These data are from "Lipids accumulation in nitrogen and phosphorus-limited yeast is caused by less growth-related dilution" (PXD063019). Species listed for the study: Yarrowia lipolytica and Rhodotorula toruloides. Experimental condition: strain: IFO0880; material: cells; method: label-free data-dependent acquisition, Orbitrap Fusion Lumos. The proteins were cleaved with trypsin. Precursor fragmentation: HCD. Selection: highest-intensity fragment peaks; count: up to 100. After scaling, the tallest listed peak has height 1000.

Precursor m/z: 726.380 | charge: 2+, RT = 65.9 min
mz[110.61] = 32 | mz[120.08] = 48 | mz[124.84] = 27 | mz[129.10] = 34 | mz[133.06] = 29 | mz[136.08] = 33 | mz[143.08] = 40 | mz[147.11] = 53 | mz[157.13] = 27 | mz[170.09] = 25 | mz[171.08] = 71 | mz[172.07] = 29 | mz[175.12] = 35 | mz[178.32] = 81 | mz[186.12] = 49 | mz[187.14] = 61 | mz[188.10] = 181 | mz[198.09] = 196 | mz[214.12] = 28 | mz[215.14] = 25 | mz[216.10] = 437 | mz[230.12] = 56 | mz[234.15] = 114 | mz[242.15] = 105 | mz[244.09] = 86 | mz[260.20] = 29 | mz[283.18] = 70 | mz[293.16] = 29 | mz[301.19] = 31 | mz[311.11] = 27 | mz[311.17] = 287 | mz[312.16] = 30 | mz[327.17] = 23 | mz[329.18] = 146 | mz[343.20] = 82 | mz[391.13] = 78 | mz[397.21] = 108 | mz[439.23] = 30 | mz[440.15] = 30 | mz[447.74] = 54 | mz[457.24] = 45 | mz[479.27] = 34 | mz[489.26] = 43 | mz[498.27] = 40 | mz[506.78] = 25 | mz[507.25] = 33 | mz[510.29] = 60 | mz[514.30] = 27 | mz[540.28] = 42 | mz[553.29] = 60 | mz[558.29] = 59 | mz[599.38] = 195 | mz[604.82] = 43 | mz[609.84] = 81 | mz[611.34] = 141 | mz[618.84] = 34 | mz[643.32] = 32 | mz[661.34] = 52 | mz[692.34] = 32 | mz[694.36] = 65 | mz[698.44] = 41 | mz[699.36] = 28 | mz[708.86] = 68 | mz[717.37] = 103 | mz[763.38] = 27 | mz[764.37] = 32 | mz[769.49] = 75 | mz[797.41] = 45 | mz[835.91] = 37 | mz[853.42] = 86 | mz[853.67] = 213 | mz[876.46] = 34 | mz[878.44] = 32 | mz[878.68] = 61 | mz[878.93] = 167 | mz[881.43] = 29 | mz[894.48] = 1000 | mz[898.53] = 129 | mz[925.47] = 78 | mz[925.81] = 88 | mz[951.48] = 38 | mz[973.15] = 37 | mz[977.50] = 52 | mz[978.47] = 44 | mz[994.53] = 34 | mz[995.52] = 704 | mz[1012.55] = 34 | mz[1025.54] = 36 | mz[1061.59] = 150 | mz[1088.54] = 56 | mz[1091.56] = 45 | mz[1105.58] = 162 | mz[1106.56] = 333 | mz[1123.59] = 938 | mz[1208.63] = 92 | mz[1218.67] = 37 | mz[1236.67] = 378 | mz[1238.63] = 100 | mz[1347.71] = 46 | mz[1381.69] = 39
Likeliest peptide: NTIQTPWTLYSK
Confidence: very high
Lower-ranked matches: none close
Elemental formula: C67H102N16O20; Share of listed intensity explained: 65%; Backbone bonds with an ion: 9 of 11; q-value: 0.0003
Annotated peaks: y1-H2O = 129.10, Imm-Y = 136.08, y1 = 147.11, internal TI-CO = 187.14, a2 = 188.10, b2-H2O = 198.09, internal TI = 215.14, b2 = 216.10, internal QT = 230.12, y2 = 234.15, internal IQ = 242.15, a3 = 301.19, b3-H2O = 311.17, b3-NH3 = 312.16, internal QTP = 327.17, b3 = 329.18, internal TIQ = 343.20, y3 = 397.21, b4-H2O = 439.23, y7^2 = 447.74, b4 = 457.24, y8-H2O^2 = 489.26, y8^2 = 498.27, y4 = 510.29, b5-H2O = 540.28, y9-H2O^2 = 553.29, b5 = 558.29, y10-H2O^2 = 609.84, y5 = 611.34, y10^2 = 618.84, internal PWTLY = 661.34, precursor-H2O^2 = 717.37, y7-H2O = 876.46, y7 = 894.48, y8 = 995.52, y9-H2O = 1105.58, y9-NH3 = 1106.56, y9 = 1123.59, y10-H2O = 1218.67, y10 = 1236.67